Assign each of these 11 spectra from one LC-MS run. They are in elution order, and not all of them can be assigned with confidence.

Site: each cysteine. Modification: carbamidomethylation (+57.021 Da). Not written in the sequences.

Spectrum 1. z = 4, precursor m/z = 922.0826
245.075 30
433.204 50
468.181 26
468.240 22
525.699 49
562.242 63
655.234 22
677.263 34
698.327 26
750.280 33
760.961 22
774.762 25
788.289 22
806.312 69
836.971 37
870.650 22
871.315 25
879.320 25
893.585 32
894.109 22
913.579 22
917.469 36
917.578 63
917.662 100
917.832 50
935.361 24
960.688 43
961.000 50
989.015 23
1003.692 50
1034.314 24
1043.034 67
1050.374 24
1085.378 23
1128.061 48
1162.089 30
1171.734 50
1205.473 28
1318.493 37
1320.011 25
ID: M[Oxidation]HNLHGTKPPPS[Phospho]EGS[Phospho]DEEEEEEDEEDEEER, 40%; else M[Oxidation]HNLHGT[Phospho]KPPPS[Phospho]EGSDEEEEEEDEEDEEER, 25%; else M[Oxidation]HNLHGT[Phospho]KPPPSEGS[Phospho]DEEEEEEDEEDEEER, 25%
Positional isomers that this scan does not fully resolve.
Organism: Homo sapiens
Assigned peaks (best match):
- 433.204: y_3
- 562.242: y_4
- 677.263: y_5
- 806.312: y_6
- 935.361: y_7
- 468.181: y_7 2+
- 1050.374: y_8
- 525.699: y_8 2+
- 750.280: b_19 3+
- 1318.493: b_22 2+
- 879.320: b_22 3+
- 917.662: b_23 3+
- 960.688: b_24 3+
- 1003.692: b_25 3+
- 1128.061: b_28 3+
- 774.762: y_12-H2O 2+
- 917.578: p-H2O 4+
- 917.832: p-NH3 4+
- 245.075: int DE

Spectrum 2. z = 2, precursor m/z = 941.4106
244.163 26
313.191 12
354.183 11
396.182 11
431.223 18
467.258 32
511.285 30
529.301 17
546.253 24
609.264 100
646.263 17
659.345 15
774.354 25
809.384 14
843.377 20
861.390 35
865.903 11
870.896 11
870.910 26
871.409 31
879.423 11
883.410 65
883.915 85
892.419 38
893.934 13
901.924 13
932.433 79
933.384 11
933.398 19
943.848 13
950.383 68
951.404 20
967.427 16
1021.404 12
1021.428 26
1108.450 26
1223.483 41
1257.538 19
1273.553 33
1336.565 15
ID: KNSTDLDSAPEDPTS[Phospho]PK, 90%; else KNSTDLDSAPEDPT[Phospho]SPK, 5%
Positional isomers that this scan does not fully resolve.
Formula: C74H121N20O35P
Intensity explained: 57%
Organism: Homo sapiens
Order not fixed by the main ion series: K1-T4, P10-D12, P13-S15, P16-K17
Assigned peaks (best match):
- 244.163: y_2
- 609.264: y_5
- 950.383: y_8
- 1021.428: y_9
- 1108.450: y_10
- 1223.483: y_11
- 1336.565: y_12
- 431.223: b_4
- 546.253: b_5
- 659.345: b_6
- 774.354: b_7
- 861.390: b_8
- 932.433: b_9
- 1273.553: b_12
- 313.191: y_3-H3PO4
- 511.285: y_5-H3PO4
- 843.377: b_8-H2O
- 892.419: p-H3PO4 2+

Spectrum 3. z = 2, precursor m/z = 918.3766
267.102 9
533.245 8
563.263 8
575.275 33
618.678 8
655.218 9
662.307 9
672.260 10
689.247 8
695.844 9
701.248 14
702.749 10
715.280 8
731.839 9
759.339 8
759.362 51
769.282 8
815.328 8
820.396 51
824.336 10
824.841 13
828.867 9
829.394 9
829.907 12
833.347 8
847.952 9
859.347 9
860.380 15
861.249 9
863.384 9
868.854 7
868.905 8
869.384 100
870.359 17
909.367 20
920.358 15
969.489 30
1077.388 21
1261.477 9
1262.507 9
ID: TSSKES[Phospho]S[Phospho]PIPSPTSDR, 85%
Formula: C68H116N20O35P2
Intensity explained: 53%
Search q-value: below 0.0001
Organism: Homo sapiens
Order not fixed by the main ion series: T1-S2, S3-S7, P8-I9, P12-R16
Assigned peaks:
- 575.275: y_5
- 662.307: y_6
- 759.362: y_7
- 969.489: y_9
- 824.336: y_14 2+
- 1077.388: b_9
- 1261.477: b_11
- 731.839: y_13-H3PO4 2+
- 815.328: y_14-H2O 2+
- 859.347: y_15-NH3 2+
- 769.282: b_7-H3PO4
- 869.384: p-H3PO4 2+
- 909.367: p-H2O 2+
- 824.841: y_14 2+ 13C

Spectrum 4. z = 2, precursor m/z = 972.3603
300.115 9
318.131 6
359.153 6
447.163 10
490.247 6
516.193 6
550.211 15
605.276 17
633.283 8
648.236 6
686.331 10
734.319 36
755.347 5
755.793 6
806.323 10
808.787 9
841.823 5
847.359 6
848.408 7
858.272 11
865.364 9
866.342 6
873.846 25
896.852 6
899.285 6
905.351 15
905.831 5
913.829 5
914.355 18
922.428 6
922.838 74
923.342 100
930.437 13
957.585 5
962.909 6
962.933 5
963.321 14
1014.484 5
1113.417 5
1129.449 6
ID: ESTES[Phospho]SNTT[Phospho]IEDEDVK, 40%; else ESTESS[Phospho]NTT[Phospho]IEDEDVK, 30%; else ESTES[Phospho]SNT[Phospho]TIEDEDVK, 10%; else ESTESS[Phospho]NT[Phospho]TIEDEDVK, 5%
Positional isomers that this scan does not fully resolve.
Organism: Homo sapiens
Assigned peaks (best match):
- 490.247: y_4
- 605.276: y_5
- 734.319: y_6
- 1129.449: y_9
- 318.131: b_3
- 447.163: b_4
- 930.437: y_8-H3PO4
- 300.115: b_3-H2O
- 516.193: b_5-H3PO4

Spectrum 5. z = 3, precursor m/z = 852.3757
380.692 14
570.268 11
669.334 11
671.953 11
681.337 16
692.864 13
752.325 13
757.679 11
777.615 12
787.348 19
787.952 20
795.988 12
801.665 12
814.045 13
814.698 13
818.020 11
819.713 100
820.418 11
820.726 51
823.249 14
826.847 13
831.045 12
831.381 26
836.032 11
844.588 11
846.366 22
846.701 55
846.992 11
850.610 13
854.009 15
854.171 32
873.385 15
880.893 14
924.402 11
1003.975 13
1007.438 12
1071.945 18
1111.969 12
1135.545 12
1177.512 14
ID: GMIIEHEGDRPSS[Phospho]KTEIEM[Oxidation]DGK, 25%; else GMIIEHEGDRPSSKT[Phospho]EIEM[Oxidation]DGK, 20%; else GMIIEHEGDRPS[Phospho]SKTEIEM[Oxidation]DGK, 10%
Positional isomers that this scan does not fully resolve.
Assigned peaks (best match):
- 787.348: y_13 2+
- 873.385: y_15 2+
- 681.337: b_6
- 924.402: b_16 2+
- 1135.545: y_10-H3PO4
- 819.713: p-H3PO4 3+
- 831.045: p-CH4SO 3+
- 846.366: p-H2O 3+
- 846.701: p-NH3 3+
- 831.381: p-CH4SO 3+ 13C

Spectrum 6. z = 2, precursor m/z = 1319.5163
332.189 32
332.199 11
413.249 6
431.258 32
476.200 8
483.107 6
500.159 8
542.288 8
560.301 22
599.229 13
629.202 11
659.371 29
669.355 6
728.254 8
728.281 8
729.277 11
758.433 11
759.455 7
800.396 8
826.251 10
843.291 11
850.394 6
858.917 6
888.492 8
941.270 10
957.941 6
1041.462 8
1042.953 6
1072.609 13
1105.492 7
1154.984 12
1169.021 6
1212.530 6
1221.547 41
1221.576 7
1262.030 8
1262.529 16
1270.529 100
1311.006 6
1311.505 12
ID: VDEDS[Phospho]AEDTQS[Phospho]NDGKEVVEVGQK, 60%; else VDEDS[Phospho]AEDT[Phospho]QSNDGKEVVEVGQK, 35%
Positional isomers that this scan does not fully resolve.
Organism: Homo sapiens
Assigned peaks (best match):
- 332.189: y_3
- 431.258: y_4
- 560.301: y_5
- 659.371: y_6
- 758.433: y_7
- 1072.609: y_10
- 826.251: b_7
- 941.270: b_8
- 413.249: y_4-H2O
- 542.288: y_5-H2O
- 800.396: y_15-H3PO4 2+
- 957.941: y_18-H3PO4 2+
- 1041.462: y_19-H3PO4 2+
- 599.229: b_6-H3PO4
- 728.281: b_7-H3PO4
- 843.291: b_8-H3PO4
- 1270.529: p-H3PO4 2+
- 1311.006: p-NH3 2+
- 483.107: int EDS[Phospho]A
- 1311.505: p-NH3 2+ 13C

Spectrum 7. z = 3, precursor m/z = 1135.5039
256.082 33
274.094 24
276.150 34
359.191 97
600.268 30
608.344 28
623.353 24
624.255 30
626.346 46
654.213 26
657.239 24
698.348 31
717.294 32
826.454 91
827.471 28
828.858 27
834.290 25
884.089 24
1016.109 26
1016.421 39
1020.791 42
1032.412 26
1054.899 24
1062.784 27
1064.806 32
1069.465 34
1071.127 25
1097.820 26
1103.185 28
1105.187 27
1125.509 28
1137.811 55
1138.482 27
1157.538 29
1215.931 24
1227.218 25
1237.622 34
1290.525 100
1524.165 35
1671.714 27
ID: TVGTPIASVPGSTNTGTVPGSEKDSDS[Phospho]M[Oxidation]ETEEK, 20%; else TVGTPIASVPGSTNTGTVPGSEKDS[Phospho]DSM[Oxidation]ETEEK, 15%; else TVGTPIASVPGSTNTGTVPGSEKDSDSM[Oxidation]ET[Phospho]EEK, 15%; else TVGTPIASVPGSTNTGTVPGS[Phospho]EKDSDSM[Oxidation]ETEEK, 5%
Positional isomers that this scan does not fully resolve.
Assigned peaks (best match):
- 276.150: y_2
- 834.290: y_14 2+
- 359.191: b_4
- 826.454: b_9

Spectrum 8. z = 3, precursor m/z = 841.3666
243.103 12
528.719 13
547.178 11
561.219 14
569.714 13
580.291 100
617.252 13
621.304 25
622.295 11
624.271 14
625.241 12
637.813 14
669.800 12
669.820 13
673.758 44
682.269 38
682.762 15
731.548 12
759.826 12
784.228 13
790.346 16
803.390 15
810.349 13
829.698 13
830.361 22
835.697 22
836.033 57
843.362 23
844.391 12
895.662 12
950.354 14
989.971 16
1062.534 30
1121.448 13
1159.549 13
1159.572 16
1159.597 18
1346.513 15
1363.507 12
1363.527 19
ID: EPGY[Phospho]TPPGAGNQNPPGM[Oxidation]YPVTGPK, 45%; else EPGYT[Phospho]PPGAGNQNPPGM[Oxidation]YPVTGPK, 15%
Positional isomers that this scan does not fully resolve.
Assigned peaks (best match):
- 1062.534: y_10
- 1159.572: y_11
- 580.291: y_11 2+
- 950.354: b_9
- 1121.448: b_11
- 1363.527: b_13
- 989.971: y_20-NH3 2+
- 1346.513: b_13-NH3
- 835.697: p-NH3 3+
- 836.033: p-NH3 3+ 13C

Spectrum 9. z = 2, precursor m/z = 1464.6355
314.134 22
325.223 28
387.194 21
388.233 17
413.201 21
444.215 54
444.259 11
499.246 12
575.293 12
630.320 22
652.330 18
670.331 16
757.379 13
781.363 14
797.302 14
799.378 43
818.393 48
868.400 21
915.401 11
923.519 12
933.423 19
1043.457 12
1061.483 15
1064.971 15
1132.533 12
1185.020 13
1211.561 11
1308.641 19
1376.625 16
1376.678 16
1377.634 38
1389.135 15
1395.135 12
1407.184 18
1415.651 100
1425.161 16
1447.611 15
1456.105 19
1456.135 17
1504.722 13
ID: SEPVKEES[Phospho]SELEQPFAQDTSSVGPDR, 60%; else SEPVKEESS[Phospho]ELEQPFAQDTSSVGPDR, 35%
Positional isomers that this scan does not fully resolve.
Assigned peaks (best match):
- 387.194: y_3
- 444.215: y_4
- 630.320: y_6
- 818.393: y_8
- 933.423: y_9
- 1061.483: y_10
- 1132.533: y_11
- 1376.625: y_13
- 1504.722: y_14
- 314.134: b_3
- 413.201: b_4
- 670.331: b_6
- 799.378: b_7
- 915.401: y_9-H2O
- 1043.457: y_10-H2O
- 652.330: b_6-H2O
- 781.363: b_7-H2O
- 868.400: b_8-H3PO4
- 1415.651: p-H3PO4 2+
- 1456.135: p-NH3 2+
- 325.223: int PVK

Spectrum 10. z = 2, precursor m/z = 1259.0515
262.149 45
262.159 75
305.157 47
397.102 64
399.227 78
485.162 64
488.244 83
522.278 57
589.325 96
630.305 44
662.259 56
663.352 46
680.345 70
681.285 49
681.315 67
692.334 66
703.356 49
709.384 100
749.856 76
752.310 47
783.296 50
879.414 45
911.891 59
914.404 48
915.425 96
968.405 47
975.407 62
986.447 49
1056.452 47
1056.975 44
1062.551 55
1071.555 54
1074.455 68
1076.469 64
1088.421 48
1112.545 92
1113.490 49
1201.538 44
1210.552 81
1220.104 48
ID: LCDFGSASHVADNDIT[Phospho]PYLVSR, 25%; else LCDFGSASHVADNDITPY[Phospho]LVSR, 25%
Positional isomers that this scan does not fully resolve.
Assigned peaks (best match):
- 262.149: y_2
- 915.425: y_7
- 975.407: b_9
- 1074.455: b_10
- 1113.490: y_20-H2O 2+
- 662.259: b_6-H2O
- 1056.452: b_10-H2O

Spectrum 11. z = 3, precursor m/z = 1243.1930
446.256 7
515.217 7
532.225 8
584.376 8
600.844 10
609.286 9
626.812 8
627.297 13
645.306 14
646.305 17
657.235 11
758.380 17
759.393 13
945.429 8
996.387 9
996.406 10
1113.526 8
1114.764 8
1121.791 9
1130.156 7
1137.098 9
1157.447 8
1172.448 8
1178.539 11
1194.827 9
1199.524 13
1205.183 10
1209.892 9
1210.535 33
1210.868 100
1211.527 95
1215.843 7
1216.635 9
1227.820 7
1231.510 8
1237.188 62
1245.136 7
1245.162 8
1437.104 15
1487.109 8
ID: EDVSTLIGDDLASCKDETDESS[Phospho]KEET[Phospho]EPQVLK, 10%; else EDVSTLIGDDLAS[Phospho]CKDETDESS[Phospho]KEETEPQVLK, 10%; else EDVSTLIGDDLAS[Phospho]CKDETDESSKEET[Phospho]EPQVLK, 10%; else EDVSTLIGDDLASCKDETDES[Phospho]S[Phospho]KEETEPQVLK, 5%
Positional isomers that this scan does not fully resolve.
Assigned peaks (best match):
- 584.376: y_5
- 532.225: b_5
- 645.306: b_6
- 758.380: b_7
- 996.387: y_16-NH3 2+
- 627.297: b_6-H2O
- 1210.535: p-H3PO4 3+
- 1237.188: p-H2O 3+
- 1210.868: p-H3PO4 3+ 13C

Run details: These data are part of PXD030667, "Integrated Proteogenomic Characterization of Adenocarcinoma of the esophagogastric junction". The sample is from Homo sapiens. Proteins were subjected to digestion with trypsin. The instrument used was autoflex.